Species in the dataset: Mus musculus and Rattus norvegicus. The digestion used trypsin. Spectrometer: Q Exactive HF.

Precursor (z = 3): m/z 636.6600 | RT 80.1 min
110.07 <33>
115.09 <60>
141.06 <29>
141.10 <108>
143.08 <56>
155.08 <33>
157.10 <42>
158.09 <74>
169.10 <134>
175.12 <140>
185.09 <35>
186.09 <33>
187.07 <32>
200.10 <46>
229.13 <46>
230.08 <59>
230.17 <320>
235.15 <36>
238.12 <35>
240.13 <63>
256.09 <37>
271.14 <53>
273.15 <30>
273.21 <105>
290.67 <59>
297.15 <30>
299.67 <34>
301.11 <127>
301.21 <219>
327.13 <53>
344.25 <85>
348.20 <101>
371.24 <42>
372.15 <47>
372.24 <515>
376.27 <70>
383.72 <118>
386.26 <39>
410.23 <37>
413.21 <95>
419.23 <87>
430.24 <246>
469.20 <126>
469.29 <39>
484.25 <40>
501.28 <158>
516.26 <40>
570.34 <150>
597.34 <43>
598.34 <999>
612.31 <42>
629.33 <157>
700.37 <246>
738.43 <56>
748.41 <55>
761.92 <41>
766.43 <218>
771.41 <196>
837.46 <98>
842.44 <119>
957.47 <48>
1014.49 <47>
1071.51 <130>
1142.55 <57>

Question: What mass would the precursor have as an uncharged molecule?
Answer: 1906.958 Da, found by subtracting 1.00728 from the m/z and multiplying the difference by 3.

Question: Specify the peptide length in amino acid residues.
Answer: Its length is 19 residues.

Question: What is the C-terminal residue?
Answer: It is arginine (R).

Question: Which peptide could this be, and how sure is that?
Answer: {"[TMT6plex]-AAPEPAAGGDAAAQAPSAR": "99%"}

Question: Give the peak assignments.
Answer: y1+ at 175.12 | y4+ at 430.24 | y5+ at 501.28 | y6+ at 629.33 | y7+ at 700.37 | y8+ at 771.41 | y9+ at 842.44 | y10+ at 957.47 | y11+ at 1014.49 | y12+ at 1071.51 | y13+ at 1142.55 | b1+ at 301.21 | b2+ at 372.24 | b3+ at 469.29 | b4+ at 598.34 | b6+ at 766.43 | b7+ at 837.46 | y1-NH3+ at 158.09 | y2-NH3+ at 229.13 | y4-NH3+ at 413.21 | y5-NH3+ at 484.25 | y6-NH3+ at 612.31 | b6-H2O+ at 748.41 | a1+ at 273.21 | a2+ at 344.25 | a4+ at 570.34 | a6+ at 738.43 | int AA-CO at 115.09 | int AP-CO at 141.10 | int AA at 143.08 | int PS-CO at 157.10 | int AP at 169.10 | int PS at 185.09 | int AGG at 186.09 | int DA at 187.07 | int AQ at 200.10 | int GGD at 230.08 | int PAA at 240.13 | int AAQ at 271.14 | int QAP at 297.15 | int AGGD at 301.11 | int PAAGGD at 469.20 | tag ion at 230.17

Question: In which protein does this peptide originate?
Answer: Cardiolipin synthase (CMP-forming) (Crls1, Q5U2V5, Rattus norvegicus), residues 75 to 93.

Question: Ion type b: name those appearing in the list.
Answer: b1, b2, b3, b4, b6 and b7.

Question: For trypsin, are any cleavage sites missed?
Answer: Zero.

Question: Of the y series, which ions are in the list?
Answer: y1, y4, y5, y6, y7, y8, y9, y10, y11, y12 and y13.